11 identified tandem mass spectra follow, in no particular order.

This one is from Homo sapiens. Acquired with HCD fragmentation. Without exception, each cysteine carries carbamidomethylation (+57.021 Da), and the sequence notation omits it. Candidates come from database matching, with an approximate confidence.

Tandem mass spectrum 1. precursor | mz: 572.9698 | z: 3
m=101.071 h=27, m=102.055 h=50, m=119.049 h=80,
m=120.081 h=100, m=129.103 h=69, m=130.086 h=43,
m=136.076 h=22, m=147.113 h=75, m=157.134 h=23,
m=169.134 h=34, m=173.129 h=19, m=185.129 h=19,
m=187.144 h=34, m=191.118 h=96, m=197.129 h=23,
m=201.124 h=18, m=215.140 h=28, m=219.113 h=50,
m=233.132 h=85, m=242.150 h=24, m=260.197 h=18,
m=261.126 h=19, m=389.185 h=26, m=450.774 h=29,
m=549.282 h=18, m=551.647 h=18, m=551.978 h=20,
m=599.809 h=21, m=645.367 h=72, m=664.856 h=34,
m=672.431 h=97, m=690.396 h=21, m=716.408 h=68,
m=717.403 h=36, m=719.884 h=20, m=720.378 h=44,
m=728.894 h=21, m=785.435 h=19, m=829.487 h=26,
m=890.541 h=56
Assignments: 147.113 y1 +K, 645.367 y6, 716.408 y7 +A, 829.487 y8 +L, 664.856 y12++, 728.894 y13++ +Q, 785.435 y14++ +I, 261.126 b2 +M(+15.99)I, 389.185 b3 +Q, 129.103 y1-H2O, 130.086 y1-NH3, 201.124 y2-NH3, 599.809 y11-NH3++, 719.884 y13-H2O++, 720.378 y13-NH3++, 197.129 b2-CH4SO, 233.132 a2, 101.071 Imm-Q, 102.055 Imm-E
Proposed sequence: M(+15.99)IQLQEELAAAERAK, probability 0.99
Theoretical neutral mass: 1715.8876 Da | Precursor error: -0.0 ppm | Source protein: Myosin-9 (MYH9, P35579) | Species: Homo sapiens | Residues the ladder does not order: L4-E7, A10-A14

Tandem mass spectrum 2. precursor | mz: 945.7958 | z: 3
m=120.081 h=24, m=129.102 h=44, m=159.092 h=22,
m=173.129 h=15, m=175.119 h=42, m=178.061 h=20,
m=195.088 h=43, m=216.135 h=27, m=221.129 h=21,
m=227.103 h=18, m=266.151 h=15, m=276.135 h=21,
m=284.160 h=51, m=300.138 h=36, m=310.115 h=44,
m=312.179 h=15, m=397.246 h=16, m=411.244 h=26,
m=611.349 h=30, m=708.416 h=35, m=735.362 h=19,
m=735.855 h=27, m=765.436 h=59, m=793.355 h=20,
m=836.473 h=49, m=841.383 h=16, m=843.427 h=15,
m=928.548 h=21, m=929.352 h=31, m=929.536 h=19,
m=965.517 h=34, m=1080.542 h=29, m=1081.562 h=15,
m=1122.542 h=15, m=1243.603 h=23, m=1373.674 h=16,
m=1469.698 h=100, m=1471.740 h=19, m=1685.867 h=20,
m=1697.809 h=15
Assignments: 175.119 y1 +R, 312.179 y2 +H, 411.244 y3 +V, 708.416 y6 +PSI, 765.436 y7 +G, 836.473 y8 +A, 965.517 y9 +E, 1080.542 y10 +D, 1243.603 y11 +Y, 1469.698 y13 +PE, 735.362 y13++, 284.160 b3-H2O, 173.129 a2, 216.135 int(SK), 227.103 int(PE), 276.135 int(FQ), 397.246 int(PSIV), 120.081 Imm-F, 159.092 Imm-W
Proposed sequence: LSTFQQM(+15.99)WISKPEYDEAGPSIVHR, probability 0.90
Theoretical neutral mass: 2834.3698 Da | Precursor error: -1.5 ppm | Source protein: Actin, gamma-enteric smooth muscle (ACTG2, P63267) | Species: Homo sapiens | Residues the ladder does not order: L1-K11, P12-E13, P19-I21

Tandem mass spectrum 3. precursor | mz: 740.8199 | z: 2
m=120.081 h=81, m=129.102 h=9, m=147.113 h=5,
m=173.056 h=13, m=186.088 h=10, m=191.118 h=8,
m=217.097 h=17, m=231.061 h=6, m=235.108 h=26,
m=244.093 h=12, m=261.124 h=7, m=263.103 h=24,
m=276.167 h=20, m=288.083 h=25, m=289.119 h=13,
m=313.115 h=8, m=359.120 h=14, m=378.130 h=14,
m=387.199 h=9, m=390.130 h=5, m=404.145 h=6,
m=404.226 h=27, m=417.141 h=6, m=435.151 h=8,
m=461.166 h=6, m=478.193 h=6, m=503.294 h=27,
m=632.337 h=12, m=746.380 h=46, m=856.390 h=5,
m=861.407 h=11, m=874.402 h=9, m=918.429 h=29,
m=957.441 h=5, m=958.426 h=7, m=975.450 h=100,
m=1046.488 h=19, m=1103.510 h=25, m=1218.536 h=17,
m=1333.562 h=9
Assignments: 276.167 y2 +RT, 404.226 y3 +Q, 503.294 y4 +V, 632.337 y5 +E, 746.380 y6 +N, 861.407 y7 +D, 918.429 y8 +G, 975.450 y9 +G, 1046.488 y10 +A, 1103.510 y11 +G, 1218.536 y12 +D, 1333.562 y13 +D, 263.103 b2 +FD, 378.130 b3 +D, 435.151 b4 +G, 387.199 y3-NH3, 957.441 y9-H2O, 958.426 y9-NH3, 417.141 b4-H2O, 235.108 a2, 173.056 int(DG), 186.088 int(GAG), 231.061 int(DD), 244.093 int(NE), 288.083 int(DDG), 359.120 int(DNE), 120.081 Imm-F
Proposed sequence: FDDGAGGDNEVQRT, probability 0.99
Theoretical neutral mass: 1479.6226 Da | Precursor error: +1.8 ppm | Source protein: 26S proteasome regulatory subunit 7 (PSMC2, P35998) | Species: Homo sapiens | Residues the ladder does not order: R13-T14

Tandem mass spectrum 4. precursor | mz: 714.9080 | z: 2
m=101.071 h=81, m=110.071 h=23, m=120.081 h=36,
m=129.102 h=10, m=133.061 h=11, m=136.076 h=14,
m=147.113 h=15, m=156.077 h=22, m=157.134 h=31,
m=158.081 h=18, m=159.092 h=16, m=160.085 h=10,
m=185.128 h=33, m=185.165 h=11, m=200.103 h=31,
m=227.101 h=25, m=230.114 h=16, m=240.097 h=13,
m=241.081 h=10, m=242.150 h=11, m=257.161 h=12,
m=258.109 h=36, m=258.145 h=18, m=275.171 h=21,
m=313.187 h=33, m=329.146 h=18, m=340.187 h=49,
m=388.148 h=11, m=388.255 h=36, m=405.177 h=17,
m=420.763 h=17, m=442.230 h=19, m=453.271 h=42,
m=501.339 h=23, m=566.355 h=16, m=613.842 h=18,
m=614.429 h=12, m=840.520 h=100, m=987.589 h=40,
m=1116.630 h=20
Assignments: 147.113 y1 +K, 275.171 y2 +Q, 388.255 y3 +I, 501.339 y4 +I, 614.429 y5 +I, 840.520 y7 +PE, 420.763 y7++, 987.589 y8 +F, 1116.630 y9 +E, 185.128 b2 +LA, 313.187 b3 +Q, 442.230 b4 +E, 129.102 y1-H2O, 257.161 y2-H2O, 258.145 y2-NH3, 613.842 y10-H2O++, 157.134 a2, 200.103 int(AQ), 227.101 int(PE), 230.114 int(QE-CO), 240.097 int(QE-H2O), 242.150 int(IQ), 258.109 int(QE), 329.146 int(AQE), 340.187 int(PEI), 405.177 int(QEF), 453.271 int(PEII), 566.355 int(PEIII), 101.071 Imm-Q, 120.081 Imm-F
Proposed sequence: LAQEFPEIIIQK, probability 0.99
Theoretical neutral mass: 1427.8024 Da | Precursor error: -0.7 ppm | Source protein: Platelet endothelial cell adhesion molecule (PECAM1, P16284) | Species: Homo sapiens | Residues the ladder does not order: L1-A2, P6-E7

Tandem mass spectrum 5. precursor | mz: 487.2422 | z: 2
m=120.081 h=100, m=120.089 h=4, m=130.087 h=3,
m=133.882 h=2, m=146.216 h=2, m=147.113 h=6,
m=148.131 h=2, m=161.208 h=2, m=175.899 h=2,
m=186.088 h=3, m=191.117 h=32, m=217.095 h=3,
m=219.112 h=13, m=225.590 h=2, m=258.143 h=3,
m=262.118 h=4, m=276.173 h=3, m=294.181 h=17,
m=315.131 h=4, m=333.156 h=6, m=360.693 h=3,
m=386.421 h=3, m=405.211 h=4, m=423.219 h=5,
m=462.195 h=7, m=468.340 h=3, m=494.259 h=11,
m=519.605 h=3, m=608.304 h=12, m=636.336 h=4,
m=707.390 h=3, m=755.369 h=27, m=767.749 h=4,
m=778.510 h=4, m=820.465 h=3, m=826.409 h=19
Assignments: 147.113 y1 +K, 294.181 y2 +F, 423.219 y3 +E, 494.259 y4 +A, 608.304 y5 +N, 755.369 y6 +F, 826.409 y7 +A, 219.112 b2 +FA, 130.087 y1-NH3, 405.211 y3-H2O, 191.117 a2, 186.088 int(NA), 262.118 int(FN), 315.131 int(NAE), 333.156 int(AFN), 462.195 int(FNAE), 120.081 Imm-F
Proposed sequence: FAFNAEFK, probability 0.99
Theoretical neutral mass: 972.4705 Da | Precursor error: -0.7 ppm | Source protein: Inorganic pyrophosphatase (PPA1, Q15181) | Species: Homo sapiens | Residues the ladder does not order: none

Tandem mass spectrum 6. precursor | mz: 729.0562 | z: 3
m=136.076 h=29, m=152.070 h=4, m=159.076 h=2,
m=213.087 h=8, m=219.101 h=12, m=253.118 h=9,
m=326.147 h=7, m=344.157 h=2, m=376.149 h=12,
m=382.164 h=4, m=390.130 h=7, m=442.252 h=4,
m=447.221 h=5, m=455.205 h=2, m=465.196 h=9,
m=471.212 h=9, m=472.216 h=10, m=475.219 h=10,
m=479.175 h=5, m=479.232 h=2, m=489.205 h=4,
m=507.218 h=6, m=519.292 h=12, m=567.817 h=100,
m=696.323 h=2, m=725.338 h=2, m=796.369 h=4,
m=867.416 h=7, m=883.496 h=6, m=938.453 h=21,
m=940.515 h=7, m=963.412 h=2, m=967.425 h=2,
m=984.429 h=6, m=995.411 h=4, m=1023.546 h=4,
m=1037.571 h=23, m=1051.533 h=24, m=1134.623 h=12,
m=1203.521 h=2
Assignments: 883.496 y8, 442.252 y8++, 940.515 y9 +G, 1037.571 y10 +P, 519.292 y10++, 1134.623 y11 +P, 567.817 y11++, 344.157 b4, 725.338 b7 +LHM, 796.369 b8 +A, 867.416 b9 +A, 938.453 b10 +A, 1051.533 b11 +L, 326.147 b4-H2O
Proposed sequence: GNTALHMAAALPPGPAQEAIVR, probability 0.90
Theoretical neutral mass: 2184.1474 Da | Precursor error: -0.3 ppm | Source protein: NF-kappa-B inhibitor delta (NFKBID, Q8NI38) | Species: Homo sapiens | Residues the ladder does not order: G1-A4, L5-M7, P15-R22

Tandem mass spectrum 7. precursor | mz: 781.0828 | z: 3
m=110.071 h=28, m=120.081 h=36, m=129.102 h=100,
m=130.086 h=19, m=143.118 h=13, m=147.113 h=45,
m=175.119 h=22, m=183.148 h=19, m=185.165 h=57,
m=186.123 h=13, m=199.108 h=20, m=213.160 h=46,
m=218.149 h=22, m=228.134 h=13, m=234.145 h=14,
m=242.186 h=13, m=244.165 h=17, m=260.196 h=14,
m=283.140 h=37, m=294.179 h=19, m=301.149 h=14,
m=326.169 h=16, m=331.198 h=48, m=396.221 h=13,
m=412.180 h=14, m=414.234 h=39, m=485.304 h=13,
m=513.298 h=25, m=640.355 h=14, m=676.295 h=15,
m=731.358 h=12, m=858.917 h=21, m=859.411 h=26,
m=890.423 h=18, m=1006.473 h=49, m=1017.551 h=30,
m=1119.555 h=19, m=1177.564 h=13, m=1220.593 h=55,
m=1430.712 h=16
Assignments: 147.113 y1 +K, 234.145 y2 +S, 331.198 y3 +P, 731.358 y6 +ERD, 859.411 y7 +Q, 301.149 b3 +N(+0.98)GK, 414.234 b4 +L, 513.298 b5 +V, 129.102 y1-H2O, 130.086 y1-NH3, 283.140 b3-H2O, 396.221 b4-H2O, 199.108 b4-NH3++, 485.304 a5, 120.081 Imm-F
Proposed sequence: N(+0.98)GKLVINGNPITIFQERDPSK, probability 0.90
Theoretical neutral mass: 2340.2438 Da | Precursor error: -7.3 ppm | Source protein: Glyceraldehyde-3-phosphate dehydrogenase (GAPDH, P04406) | Species: Homo sapiens | Residues the ladder does not order: N1-K3, I6-F14, E16-D18

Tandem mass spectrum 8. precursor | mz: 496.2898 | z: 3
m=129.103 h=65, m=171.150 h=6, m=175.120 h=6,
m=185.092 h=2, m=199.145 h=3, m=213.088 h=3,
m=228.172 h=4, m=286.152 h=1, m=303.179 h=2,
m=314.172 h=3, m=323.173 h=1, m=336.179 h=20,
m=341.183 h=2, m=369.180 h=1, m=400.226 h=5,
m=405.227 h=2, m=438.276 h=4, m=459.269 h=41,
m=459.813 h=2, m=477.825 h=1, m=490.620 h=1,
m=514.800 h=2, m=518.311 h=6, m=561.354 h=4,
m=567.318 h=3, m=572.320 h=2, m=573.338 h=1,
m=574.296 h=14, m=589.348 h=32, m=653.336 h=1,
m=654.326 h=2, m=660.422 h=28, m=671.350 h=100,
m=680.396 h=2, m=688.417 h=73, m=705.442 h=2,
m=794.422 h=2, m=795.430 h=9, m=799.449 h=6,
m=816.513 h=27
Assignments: 175.120 y1 +R, 303.179 y2 +Q, 459.269 y4 +GV, 574.296 y5 +D, 671.350 y6 +P, 336.179 y6++, 799.449 y7 +K, 400.226 y7++, 405.227 b3 +RTF, 518.311 b4 +L, 589.348 b5 +A, 688.417 b6 +V, 816.513 b7 +K, 514.800 b9++ +PD, 286.152 y2-NH3, 653.336 y6-H2O, 654.326 y6-NH3, 572.320 b5-NH3, 561.354 a5, 660.422 a6, 185.092 int(PD-CO), 213.088 int(PD), 228.172 int(VK), 341.183 int(KPD), 369.180 int(PDGV)
Proposed sequence: RTFLAVKPDGVQR, probability 0.99
Theoretical neutral mass: 1485.8416 Da | Precursor error: +4.0 ppm | Source protein: Nucleoside diphosphate kinase 3 (NME3, Q13232) | Species: Homo sapiens | Residues the ladder does not order: R1-F3, G10-V11

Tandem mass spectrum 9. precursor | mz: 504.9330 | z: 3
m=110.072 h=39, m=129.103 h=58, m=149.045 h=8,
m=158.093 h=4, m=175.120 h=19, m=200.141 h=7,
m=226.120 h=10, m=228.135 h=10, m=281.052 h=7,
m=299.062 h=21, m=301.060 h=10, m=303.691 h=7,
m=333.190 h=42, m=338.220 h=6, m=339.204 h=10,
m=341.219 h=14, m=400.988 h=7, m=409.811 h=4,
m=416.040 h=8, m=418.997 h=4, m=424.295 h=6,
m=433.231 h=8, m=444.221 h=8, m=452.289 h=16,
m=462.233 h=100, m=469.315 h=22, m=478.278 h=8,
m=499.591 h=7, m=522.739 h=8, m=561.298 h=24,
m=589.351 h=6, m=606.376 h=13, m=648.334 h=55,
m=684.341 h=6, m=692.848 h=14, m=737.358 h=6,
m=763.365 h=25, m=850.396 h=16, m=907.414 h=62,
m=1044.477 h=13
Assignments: 175.120 y1 +R, 333.190 y3 +SA, 462.233 y4 +E, 561.298 y5 +V, 648.334 y6 +S, 763.365 y7 +D, 850.396 y8 +S, 907.414 y9 +G, 1044.477 y10 +H, 522.739 y10++, 692.848 y13++ +NLI, 469.315 b4, 606.376 b5 +H, 303.691 b5++, 433.231 b8++ +GSD, 158.093 y1-NH3, 444.221 y4-H2O, 684.341 y13-NH3++, 226.120 b2-NH3, 338.220 b3-H2O, 339.204 b3-NH3, 452.289 b4-NH3, 589.351 b5-NH3, 200.141 int(NL-CO), 228.135 int(NL), 341.219 int(NLI), 478.278 int(NLIH), 110.072 Imm-H
Proposed sequence: KNLIHGSDSVESAR, probability 0.99
Theoretical neutral mass: 1511.7692 Da | Precursor error: +5.2 ppm | Source protein: Nucleoside diphosphate kinase 3 (NME3, Q13232) | Species: Homo sapiens | Residues the ladder does not order: N2-I4, S12-A13

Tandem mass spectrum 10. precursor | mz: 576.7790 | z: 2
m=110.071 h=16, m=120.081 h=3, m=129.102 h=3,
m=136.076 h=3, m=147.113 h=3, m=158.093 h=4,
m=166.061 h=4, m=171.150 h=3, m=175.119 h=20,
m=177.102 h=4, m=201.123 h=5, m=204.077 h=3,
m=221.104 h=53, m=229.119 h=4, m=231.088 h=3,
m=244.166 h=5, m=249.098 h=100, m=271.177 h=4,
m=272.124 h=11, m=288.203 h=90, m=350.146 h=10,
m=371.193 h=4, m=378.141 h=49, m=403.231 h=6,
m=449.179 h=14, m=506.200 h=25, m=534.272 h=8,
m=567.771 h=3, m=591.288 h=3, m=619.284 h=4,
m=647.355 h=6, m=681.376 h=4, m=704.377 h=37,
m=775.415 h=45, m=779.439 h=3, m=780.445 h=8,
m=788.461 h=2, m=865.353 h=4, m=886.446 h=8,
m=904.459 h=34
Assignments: 175.119 y1 +R, 288.203 y2 +L, 403.231 y3 +D, 534.272 y4 +M, 647.355 y5 +L, 704.377 y6 +G, 775.415 y7 +A, 904.459 y8 +E, 249.098 b2 +(-17.03)-QH, 378.141 b3 +E, 449.179 b4 +A, 506.200 b5 +G, 619.284 b6 +L, 865.353 b8 +MD, 158.093 y1-NH3, 271.177 y2-NH3, 886.446 y8-H2O, 231.088 b2-H2O, 221.104 a2, 350.146 a3, 591.288 a6, 567.771 precursor-H2O++, 201.123 int(DL-CO), 229.119 int(DL), 371.193 int(EAGL), 110.071 Imm-H
Proposed sequence: (-17.03)-QHEAGLMDLR, probability 0.99
Theoretical neutral mass: 1151.5393 Da | Precursor error: +3.6 ppm | Source protein: Laminin subunit alpha-5 (LAMA5, O15230) | Species: Homo sapiens | Residues the ladder does not order: Q1-H2

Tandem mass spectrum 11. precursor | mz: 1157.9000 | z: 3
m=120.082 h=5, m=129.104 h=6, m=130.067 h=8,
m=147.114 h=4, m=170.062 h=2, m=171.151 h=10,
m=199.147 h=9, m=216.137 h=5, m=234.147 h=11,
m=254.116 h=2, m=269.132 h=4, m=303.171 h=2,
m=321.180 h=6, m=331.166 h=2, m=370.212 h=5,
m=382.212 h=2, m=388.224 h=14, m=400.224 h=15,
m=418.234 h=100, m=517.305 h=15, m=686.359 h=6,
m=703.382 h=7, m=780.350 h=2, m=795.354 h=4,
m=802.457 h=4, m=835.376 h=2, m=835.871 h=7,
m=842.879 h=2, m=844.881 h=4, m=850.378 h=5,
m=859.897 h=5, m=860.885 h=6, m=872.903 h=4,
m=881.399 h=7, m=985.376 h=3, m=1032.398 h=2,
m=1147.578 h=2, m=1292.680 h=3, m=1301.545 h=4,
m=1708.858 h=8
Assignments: 147.114 y1 +K, 234.147 y2 +S, 321.180 y3 +S, 418.234 y4 +P, 517.305 y5 +V, 703.382 y6 +W, 802.457 y7 +V, 1147.578 y11, 1708.858 y16, 129.104 y1-H2O, 216.137 y2-H2O, 303.171 y3-H2O, 400.224 y4-H2O, 686.359 y6-NH3, 171.151 int(VV-CO), 199.147 int(VV), 120.082 Imm-F
Proposed sequence: (-17.03)-QYYGEIGIGTPPQTFKVVFDTGSSNVWVPSSK, probability 0.90
Theoretical neutral mass: 3470.7034 Da | Precursor error: -7.3 ppm | Source protein: Renin (REN, P00797) | Species: Homo sapiens | Residues the ladder does not order: Q1-K16, V17-T21, G22-N25